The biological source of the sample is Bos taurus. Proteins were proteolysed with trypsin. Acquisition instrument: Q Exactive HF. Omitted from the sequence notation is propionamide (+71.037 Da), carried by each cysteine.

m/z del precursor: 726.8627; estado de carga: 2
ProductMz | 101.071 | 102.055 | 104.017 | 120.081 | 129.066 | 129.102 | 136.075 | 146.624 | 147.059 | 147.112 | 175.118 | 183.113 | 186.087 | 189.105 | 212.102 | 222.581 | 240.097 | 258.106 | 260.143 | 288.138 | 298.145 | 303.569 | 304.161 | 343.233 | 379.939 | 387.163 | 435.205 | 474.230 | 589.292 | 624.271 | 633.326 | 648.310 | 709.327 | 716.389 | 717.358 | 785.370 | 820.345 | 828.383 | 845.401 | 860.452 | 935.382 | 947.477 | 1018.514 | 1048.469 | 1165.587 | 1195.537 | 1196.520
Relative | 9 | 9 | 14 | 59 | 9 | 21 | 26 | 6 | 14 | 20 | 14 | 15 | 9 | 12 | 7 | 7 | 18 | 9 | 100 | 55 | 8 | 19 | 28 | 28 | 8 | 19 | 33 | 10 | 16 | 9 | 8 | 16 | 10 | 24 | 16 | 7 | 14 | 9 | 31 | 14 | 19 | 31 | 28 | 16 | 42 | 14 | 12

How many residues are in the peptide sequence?
Number of residues: 13.

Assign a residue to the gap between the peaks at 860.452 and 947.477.
The gap is 87.025, which matches serine (S), residue mass 87.032.

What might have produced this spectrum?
{"CLFASGSPFEPVK": "secure"}

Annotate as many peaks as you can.
147.112 y1+ | 343.233 y3+ | 716.389 y6+ | 860.452 y8+ | 947.477 y9+ | 1018.514 y10+ | 1165.587 y11+ | 288.138 b2+ | 435.205 b3+ | 129.102 y1-H2O+ | 147.059 a1+ | 260.143 a2+ | 102.055 E immonium | 120.081 F immonium